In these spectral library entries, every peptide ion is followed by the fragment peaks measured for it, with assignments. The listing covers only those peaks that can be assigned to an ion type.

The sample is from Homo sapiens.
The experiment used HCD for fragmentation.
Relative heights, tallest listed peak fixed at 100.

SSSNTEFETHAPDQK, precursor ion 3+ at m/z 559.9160
110.07	17	imm. H
129.10	56	y1-H2O
130.09	19	y1-NH3
147.08	62	a2
147.11	26	y1
157.06	22	b2-H2O
175.07	43	b2
198.09	7	internal NT-H2O
202.08	18	internal SN
213.09	18	internal PD
216.10	8	internal NT
231.10	7	internal TE
244.09	10	b3-H2O
257.16	53	y2-H2O
258.14	100	y2-NH3
275.17	62	y2
341.15	9	internal PDQ
398.70	9	y7++
421.18	16	internal HAPD
487.25	73	y4
536.76	16	y9++
558.29	36	y5
651.80	14	y11++
695.35	9	y6
796.39	20	y7
925.43	7	y8
1072.51	23	y9
Probability correct: 99%

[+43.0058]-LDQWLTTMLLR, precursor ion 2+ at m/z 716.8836
101.07	10	imm. Q
129.10	77	a1
157.10	59	b1
159.09	26	imm. W
175.12	49	y1
199.18	25	internal LL-CO
227.17	8	internal LL
244.09	39	internal DQ
272.12	32	b2
288.20	27	y2
400.18	28	b3
401.29	14	y3
532.33	14	y4
572.32	13	y9-H2O++
586.26	36	b4
633.38	24	y5
734.42	100	y6
847.50	67	y7
1033.58	38	y8
Probability correct: 99%

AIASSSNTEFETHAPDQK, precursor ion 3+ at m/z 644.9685
110.07	2	imm. H
129.10	5	y1-H2O
130.09	2	y1-NH3
147.11	3	y1
157.13	100	a2
159.08	4	internal AS
185.13	38	b2
256.17	5	b3
257.16	11	y2-H2O
258.14	22	y2-NH3
275.17	16	y2
341.14	4	internal PDQ
469.24	2	y4-H2O
487.25	26	y4
558.29	11	y5
695.34	5	y6
796.39	9	y7
839.37	3	y15++
874.89	5	y16++
925.44	6	y8
1072.51	10	y9
1201.54	3	y10
1302.59	2	y11
Probability correct: 99%

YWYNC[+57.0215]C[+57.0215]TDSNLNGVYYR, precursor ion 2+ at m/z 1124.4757
136.08	42	imm. Y
159.09	100	imm. W
175.12	25	y1
278.12	24	internal YN
322.16	26	a2
338.18	24	y2
350.15	8	b2
464.20	25	internal WYN
501.25	82	y3
627.26	8	b4
657.34	46	y5
771.38	32	y6
884.48	8	y7
1200.57	19	y10
1621.67	37	y13
Probability correct: 98%

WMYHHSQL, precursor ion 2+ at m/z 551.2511
136.08	21	imm. Y
159.09	100	imm. W
242.15	11	y2-H2O
290.13	63	a2
318.13	12	b2
421.67	32	b6++
438.19	25	internal YHH
477.19	29	b7-NH3++
484.25	47	y4
542.74	11	parent-NH3++
621.31	20	y5
784.38	69	y6
915.42	43	y7
Probability correct: 99%